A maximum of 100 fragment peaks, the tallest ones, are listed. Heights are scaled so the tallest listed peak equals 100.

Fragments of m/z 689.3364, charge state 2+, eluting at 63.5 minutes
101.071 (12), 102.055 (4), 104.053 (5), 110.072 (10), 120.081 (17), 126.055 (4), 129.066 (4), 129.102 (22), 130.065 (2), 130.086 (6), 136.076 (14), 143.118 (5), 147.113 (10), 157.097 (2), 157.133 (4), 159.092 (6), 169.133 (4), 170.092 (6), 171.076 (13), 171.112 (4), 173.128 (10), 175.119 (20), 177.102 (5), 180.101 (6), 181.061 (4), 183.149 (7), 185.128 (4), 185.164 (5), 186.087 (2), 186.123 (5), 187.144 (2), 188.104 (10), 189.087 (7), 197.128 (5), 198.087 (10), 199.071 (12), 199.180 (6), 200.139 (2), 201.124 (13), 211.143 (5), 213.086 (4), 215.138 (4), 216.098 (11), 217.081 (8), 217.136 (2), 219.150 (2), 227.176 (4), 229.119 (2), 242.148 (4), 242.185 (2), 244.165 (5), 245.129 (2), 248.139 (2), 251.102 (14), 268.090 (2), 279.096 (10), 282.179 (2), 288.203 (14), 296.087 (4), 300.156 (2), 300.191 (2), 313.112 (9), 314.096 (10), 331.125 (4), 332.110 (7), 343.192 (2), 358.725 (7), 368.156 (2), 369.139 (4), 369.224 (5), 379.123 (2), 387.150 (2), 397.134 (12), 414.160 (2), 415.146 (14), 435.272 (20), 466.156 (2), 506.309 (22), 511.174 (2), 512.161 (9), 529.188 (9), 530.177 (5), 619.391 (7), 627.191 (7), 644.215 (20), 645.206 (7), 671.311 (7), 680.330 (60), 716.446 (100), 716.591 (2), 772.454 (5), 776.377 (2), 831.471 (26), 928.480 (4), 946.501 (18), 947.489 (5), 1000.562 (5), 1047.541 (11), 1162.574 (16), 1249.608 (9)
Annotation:
- y1, 175.119
- y2, 288.203
- y3, 435.272
- y4, 506.309
- y5, 619.391
- y6, 716.446
- y6^2, 358.725
- y7, 831.471
- y8, 946.501
- y9, 1047.541
- y10, 1162.574
- y11, 1249.608
- b2, 216.098
- b3, 331.125
- y8-H2O, 928.480
- b2-H2O, 198.087
- b2-NH3, 199.071
- b3-H2O, 313.112
- b3-NH3, 314.096
- b4-H2O, 414.160
- b4-NH3, 415.146
- b5-H2O, 529.188
- b5-NH3, 530.177
- b6-H2O, 644.215
- b6-NH3, 645.206
- a1, 101.071
- a2, 188.104
- precursor-H2O^2, 680.330
- internal LA-CO, 157.133
- internal PL-CO, 183.149
- internal LA, 185.128
- internal DT-CO, 189.087
- internal PL, 211.143
- internal DP, 213.086
- internal DT, 217.081
- internal PLA, 282.179
- internal DTD, 332.110
- imm(F), 120.081
Plausible peptides:
#1 QSDTDDPLAFLR - almost certain
Mods: none; Formula: C59H92N16O22; Precursor error: +0.8 ppm; Intensity explained: 62%; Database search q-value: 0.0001; From protein: UV excision repair protein RAD23 (PSYICH_LOCUS12371, A0A9P0D8S6); Taxon: Psylliodes chrysocephalus; Observed mass: 1376.658 Da

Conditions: Derived from Psylliodes chrysocephalus. Experimental condition: material: whole body, adult females (pool of 4). The protease used was trypsin. MS/MS on Q Exactive, fragmentation by HCD.